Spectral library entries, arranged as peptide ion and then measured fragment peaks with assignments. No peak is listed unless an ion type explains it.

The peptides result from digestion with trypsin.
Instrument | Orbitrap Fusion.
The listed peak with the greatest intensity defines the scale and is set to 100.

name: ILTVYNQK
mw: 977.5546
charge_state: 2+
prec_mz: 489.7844
peaks:
  72.081: 6  # V immonium
  74.060: 1  # T immonium
  84.045: 2  # Q-NH3 immonium
  84.081: 2  # K-NH3 immonium
  86.097: 100  # L/I immonium
  101.071: 2  # Q immonium
  129.102: 4  # y(1)-H2O
  130.086: 2  # y(1)-NH3
  136.075: 5  # Y immonium
  147.112: 2  # y(1)
  173.128: 5  # internal TV-CO
  183.111: 2  # internal TV-H2O
  187.143: 1  # internal LT-CO
  199.180: 35  # a(2)
  201.122: 5  # internal TV
  215.137: 2  # internal LT
  227.175: 11  # b(2)
  243.108: 2  # internal NQ
  257.159: 3  # y(2)-H2O
  258.144: 5  # y(2)-NH3
  275.170: 4  # y(2)
  278.113: 3  # internal YN
  310.211: 2  # b(3)-H2O
  328.222: 1  # b(3)
  364.185: 1  # internal TVY
  372.187: 3  # y(3)-NH3
  389.214: 6  # y(3)
  406.169: 2  # internal YNQ
  424.237: 2  # y(7)-H2O++
  535.249: 2  # y(4)-NH3
  552.276: 11  # y(4)
  651.343: 4  # y(5)
  735.372: 2  # y(6)-NH3
  752.390: 14  # y(6)
  847.462: 1  # y(7)-H2O
Match confidence: 0.99